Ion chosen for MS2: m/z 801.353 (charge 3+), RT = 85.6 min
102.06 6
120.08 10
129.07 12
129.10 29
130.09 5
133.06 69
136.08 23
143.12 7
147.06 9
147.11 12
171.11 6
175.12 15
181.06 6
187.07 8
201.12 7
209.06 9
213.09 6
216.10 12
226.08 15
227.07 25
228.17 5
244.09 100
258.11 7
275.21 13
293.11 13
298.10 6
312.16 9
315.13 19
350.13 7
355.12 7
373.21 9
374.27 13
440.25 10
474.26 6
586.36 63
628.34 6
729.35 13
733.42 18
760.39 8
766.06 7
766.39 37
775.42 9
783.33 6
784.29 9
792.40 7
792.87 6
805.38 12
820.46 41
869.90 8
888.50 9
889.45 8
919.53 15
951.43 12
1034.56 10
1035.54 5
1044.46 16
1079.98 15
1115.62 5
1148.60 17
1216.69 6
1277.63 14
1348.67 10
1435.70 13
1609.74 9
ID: DQAGEYEC[Propionamide]SAENDVSFPDVKK
Estimated confidence: good
Modified residues: propionamide on C8 | Matched intensity: 70% | Bonds covered: 17 of 20 | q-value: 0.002 | Protein match: Neuronal growth regulator 1 (Negr1, Q80Z24) | Position in protein: 190-210 | Protein's organism: Mus musculus | Residues whose order the peaks leave open: D1-Q2, G4-E5, P17-D18
Peak assignments:
102.06 6 immonium E
120.08 10 immonium F
129.07 12 int. AG
129.10 29 y1-H2O
130.09 5 y1-NH3
133.06 69 ?
136.08 23 immonium Y
143.12 7 ?
147.06 9 ?
147.11 12 y1
171.11 6 ?
175.12 15 ?
181.06 6 ?
187.07 8 int. GE
201.12 7 ?
209.06 9 ?
213.09 6 int. PD
216.10 12 a2
226.08 15 b2-H2O
227.07 25 b2-NH3
228.17 5 int. VK
244.09 100 b2
258.11 7 int. AGE
275.21 13 y2
293.11 13 int. EY
298.10 6 b3-NH3
312.16 9 int. PDV
315.13 19 b3
350.13 7 int. GEY
355.12 7 b4-NH3
373.21 9 ?
374.27 13 y3
440.25 10 int. PDVK
474.26 6 ?
586.36 63 y5
628.34 6 ?
729.35 13 ?
733.42 18 y6
760.39 8 ?
766.06 7 ?
766.39 37 ?
775.42 9 ?
783.33 6 ?
784.29 9 ?
792.40 7 ?
792.87 6 ?
805.38 12 y14^2
820.46 41 y7
869.90 8 y15^2
888.50 9 ?
889.45 8 ?
919.53 15 y8
951.43 12 y16^2
1034.56 10 y9
1035.54 5 ?
1044.46 16 y18^2
1079.98 15 y19^2
1115.62 5 ?
1148.60 17 y10
1216.69 6 ?
1277.63 14 y11
1348.67 10 y12
1435.70 13 y13
1609.74 9 y14

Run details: Sample from Mus musculus. Label-free quantitative proteomics of integral membrane fractions from brain and other organs of adult wild-type mice, used to compare the abundance of calcium transport systems (PMCA, NCX, SERCA) across tissues. There is one run per tissue. Sample conditions: genotype: wild type; material: forebrain; extract: integral membrane fraction (carbonate-extracted); time: adult. Digestion of the proteins employed trypsin.